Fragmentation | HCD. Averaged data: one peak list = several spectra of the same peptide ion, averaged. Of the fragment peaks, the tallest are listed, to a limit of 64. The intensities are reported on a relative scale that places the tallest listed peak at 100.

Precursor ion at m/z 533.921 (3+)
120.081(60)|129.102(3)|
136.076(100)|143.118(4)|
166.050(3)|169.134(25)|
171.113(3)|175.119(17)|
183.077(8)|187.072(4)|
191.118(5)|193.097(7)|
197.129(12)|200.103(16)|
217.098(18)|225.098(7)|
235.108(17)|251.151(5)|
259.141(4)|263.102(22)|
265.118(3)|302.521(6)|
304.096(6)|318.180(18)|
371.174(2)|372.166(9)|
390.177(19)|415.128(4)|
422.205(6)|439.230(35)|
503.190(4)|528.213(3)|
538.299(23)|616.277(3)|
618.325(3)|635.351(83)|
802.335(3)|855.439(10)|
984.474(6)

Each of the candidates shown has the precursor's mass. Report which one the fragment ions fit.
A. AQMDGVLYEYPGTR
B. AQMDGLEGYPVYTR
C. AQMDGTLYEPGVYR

B, sequence AQMDGLEGYPVYTR. Matching the b and y ions to the spectrum gives 3 for A, 11 for B and 3 for C.

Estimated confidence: high
Peak assignments: imm(Y) at 136.08, y5 at 635.35, y3 at 439.23, int(PV-CO) at 169.13, y4 at 538.30, y5^2 at 318.18, y1 at 175.12, b2 at 200.10, int(PV) at 197.13, y7 at 855.44, b2-NH3 at 183.08, y8 at 984.47, y3-NH3 at 422.21, int(MDG) at 304.10, y2-NH3 at 259.14, b5 at 503.19, int(EG) at 187.07, int(GL-CO) at 143.12, y5-NH3 at 618.33, int(GL) at 171.11, b6 at 616.28, b8 at 802.34, int(YT) at 265.12